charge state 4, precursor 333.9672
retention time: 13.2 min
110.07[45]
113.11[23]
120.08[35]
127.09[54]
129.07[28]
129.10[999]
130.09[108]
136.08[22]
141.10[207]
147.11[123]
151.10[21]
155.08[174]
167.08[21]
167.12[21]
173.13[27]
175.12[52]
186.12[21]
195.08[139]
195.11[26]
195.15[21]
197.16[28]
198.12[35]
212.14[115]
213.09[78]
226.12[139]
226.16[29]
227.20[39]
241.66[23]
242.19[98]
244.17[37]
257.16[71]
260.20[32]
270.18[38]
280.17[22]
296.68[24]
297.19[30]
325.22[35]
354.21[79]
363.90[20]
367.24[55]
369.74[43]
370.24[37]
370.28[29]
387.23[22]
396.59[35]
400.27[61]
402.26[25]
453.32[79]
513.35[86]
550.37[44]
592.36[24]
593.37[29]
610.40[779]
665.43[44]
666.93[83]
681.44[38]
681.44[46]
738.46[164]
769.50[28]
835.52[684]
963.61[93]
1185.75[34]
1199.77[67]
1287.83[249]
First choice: [Carbamidomethyl]-AKLKPGAPLRPK
Confidence in the match: very likely
Mods: carbamidomethylation on the N-terminus; Elemental formula: C61H109N19O14; Share of listed intensity explained: 71%; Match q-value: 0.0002; Source protein: Filamin-A (FLNA, P21333); Stretches of unproven order: none
Ions assigned:
129.10 y1-H2O
610.40 y5
835.52 y8
155.08 int(PG)
738.46 y7
226.12 int(PGA)
147.11 y1
130.09 y1-NH3
242.19 int(KL)
963.61 y9
513.35 y4
666.93 p 2+
354.21 int(KPGA)
257.16 b2
400.27 y3
367.24 int(PLR)
127.09 int(PG-CO)
369.74 y7 2+
681.44 y6
244.17 y2
370.24 b3
120.08 b2-H2O 2+
297.19 y5-NH3 2+
593.37 y5-NH3
226.16 y2-H2O
370.28 int(KLK)
129.07 b1
592.36 int(PGAPLR)
241.66 y9 4+
363.90 b10 3+

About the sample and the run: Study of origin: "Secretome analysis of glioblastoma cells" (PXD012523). Taxonomy: Homo sapiens. The sample: strain: LN308 glioblastoma cell line; material: conditioned medium (secretome); medium: serum-free DMEM; extract: ethanol-precipitated proteins, tryptic digest. Proteins were digested with trypsin. Analysis was carried out on Q Exactive.